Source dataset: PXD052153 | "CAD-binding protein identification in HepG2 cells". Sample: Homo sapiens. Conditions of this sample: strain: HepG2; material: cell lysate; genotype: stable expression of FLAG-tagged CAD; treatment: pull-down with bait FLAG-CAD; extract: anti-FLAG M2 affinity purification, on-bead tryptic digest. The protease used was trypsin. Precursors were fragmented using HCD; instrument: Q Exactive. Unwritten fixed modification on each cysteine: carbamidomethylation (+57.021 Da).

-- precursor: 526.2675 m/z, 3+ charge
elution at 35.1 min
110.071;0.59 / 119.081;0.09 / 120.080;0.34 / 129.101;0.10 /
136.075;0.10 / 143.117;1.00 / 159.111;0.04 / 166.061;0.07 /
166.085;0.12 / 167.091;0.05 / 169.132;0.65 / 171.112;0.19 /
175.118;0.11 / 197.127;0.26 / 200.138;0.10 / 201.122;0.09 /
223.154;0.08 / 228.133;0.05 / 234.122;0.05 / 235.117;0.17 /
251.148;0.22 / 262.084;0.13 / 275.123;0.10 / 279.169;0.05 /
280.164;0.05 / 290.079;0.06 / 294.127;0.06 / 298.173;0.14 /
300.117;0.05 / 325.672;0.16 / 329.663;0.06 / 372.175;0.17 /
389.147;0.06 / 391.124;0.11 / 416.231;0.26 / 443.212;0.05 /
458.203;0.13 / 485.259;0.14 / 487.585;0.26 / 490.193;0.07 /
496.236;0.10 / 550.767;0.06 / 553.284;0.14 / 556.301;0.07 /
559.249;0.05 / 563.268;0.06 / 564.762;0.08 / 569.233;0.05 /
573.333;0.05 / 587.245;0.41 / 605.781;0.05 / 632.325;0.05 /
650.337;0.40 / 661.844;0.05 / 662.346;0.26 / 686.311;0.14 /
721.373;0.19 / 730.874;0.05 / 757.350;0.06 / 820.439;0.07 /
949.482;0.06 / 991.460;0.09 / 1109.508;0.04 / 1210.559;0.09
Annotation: 166.085: y1, 279.169: y2, 416.231: y3, 553.284: y4, 650.337: y5, 325.672: y5^2, 721.373: y6, 820.439: y7, 949.482: y8, 1109.508: y9, 1210.559: y10, 605.781: y10^2, 171.112: b2, 757.350: b7, 143.117: a2, 169.132: internal PV-CO, 197.127: internal PV, 201.122: internal VT, 223.154: internal HL-CO, 235.117: internal PH, 251.148: internal HL, 262.084: internal TC, 275.123: internal HH, 280.164: internal PVT-H2O, 290.079: internal CE, 298.173: internal PVT, 372.175: internal PHH, 389.147: internal CEV, 391.124: internal TCE, 443.212: internal APHH, 458.203: internal PVTC, 485.259: internal PHHL, 490.193: internal VTCE, 587.245: internal PVTCE, 686.311: internal PVTCEV, 110.071: imm H, 120.080: imm F
Candidate: GLPVTCEVAPHHLF, 99%
Formula: C72H109N19O19S
Calculated mass: 1575.7868 Da
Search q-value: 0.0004
Source protein: Multifunctional protein CAD (CAD, P27708)
Residues: 1631-1644
Stretches of unproven order: G1-L2, P3-V4